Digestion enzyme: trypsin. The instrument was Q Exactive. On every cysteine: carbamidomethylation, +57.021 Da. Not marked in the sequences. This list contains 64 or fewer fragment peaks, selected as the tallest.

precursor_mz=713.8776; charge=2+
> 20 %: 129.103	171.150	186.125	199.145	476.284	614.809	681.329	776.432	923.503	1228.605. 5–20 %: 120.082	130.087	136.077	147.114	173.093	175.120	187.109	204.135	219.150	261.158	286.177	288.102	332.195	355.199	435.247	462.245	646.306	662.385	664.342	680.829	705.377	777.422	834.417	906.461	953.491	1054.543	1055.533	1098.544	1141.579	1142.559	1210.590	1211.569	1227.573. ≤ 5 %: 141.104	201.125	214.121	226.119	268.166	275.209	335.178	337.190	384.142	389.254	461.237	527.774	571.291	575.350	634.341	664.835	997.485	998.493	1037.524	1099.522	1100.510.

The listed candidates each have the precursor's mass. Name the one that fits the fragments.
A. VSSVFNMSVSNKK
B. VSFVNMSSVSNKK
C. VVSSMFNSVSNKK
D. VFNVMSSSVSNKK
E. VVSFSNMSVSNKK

Which one? C, VVSSMFNSVSNKK. How many b and y ions does each candidate match? 10 for A, 8 for B, 17 for C, 7 for D and 13 for E.

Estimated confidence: firm, 99%
Annotation: 120.082 -> Imm-F, 129.103 -> y1-H2O, 130.087 -> y1-NH3, 147.114 -> y1, 171.150 -> a2, 187.109 -> internal VS, 199.145 -> b2, 268.166 -> b3-H2O, 275.209 -> y2, 286.177 -> b3, 355.199 -> b4-H2O, 389.254 -> y3, 476.284 -> y4, 527.774 -> y9^2, 571.291 -> y10^2, 575.350 -> y5, 614.809 -> y11^2, 662.385 -> y6, 664.342 -> y12^2, 776.432 -> y7, 906.461 -> y8-NH3, 923.503 -> y8, 1037.524 -> y9-NH3, 1054.543 -> y9, 1141.579 -> y10, 1210.590 -> y11-H2O, 1211.569 -> y11-NH3, 1228.605 -> y11